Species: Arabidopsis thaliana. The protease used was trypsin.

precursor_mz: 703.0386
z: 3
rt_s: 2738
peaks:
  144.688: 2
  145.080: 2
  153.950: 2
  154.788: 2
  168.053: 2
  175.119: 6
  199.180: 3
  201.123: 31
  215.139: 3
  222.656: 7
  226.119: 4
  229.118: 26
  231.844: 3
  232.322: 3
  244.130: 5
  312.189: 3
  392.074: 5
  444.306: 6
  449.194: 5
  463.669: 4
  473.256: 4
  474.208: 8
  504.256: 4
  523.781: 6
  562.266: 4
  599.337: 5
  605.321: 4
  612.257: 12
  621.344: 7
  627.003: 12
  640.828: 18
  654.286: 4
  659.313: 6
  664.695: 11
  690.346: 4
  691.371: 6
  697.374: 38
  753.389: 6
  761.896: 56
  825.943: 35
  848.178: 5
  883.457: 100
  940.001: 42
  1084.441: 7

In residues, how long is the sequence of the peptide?
Number of residues: 18.

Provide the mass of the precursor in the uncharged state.
From (m/z − 1.00728) × 3 we get 2106.094 Da.

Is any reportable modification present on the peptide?
No, nothing to report.

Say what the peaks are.
175.12 [y1], 444.31 [y3], 222.66 [y3++], 473.26 [y8++], 523.78 [y9++], 605.32 [y10++], 640.83 [y11++], 697.37 [y12++], 761.90 [y13++], 825.94 [y14++], 883.46 [y15++], 940.00 [y16++], 627.00 [y16+++], 664.70 [y17+++], 229.12 [b2], 753.39 [y13-NH3++], 201.12 [a2], 244.13 [internal-DK]

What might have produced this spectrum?
DIIDKEIAYTVSAEDIRR, probability 99%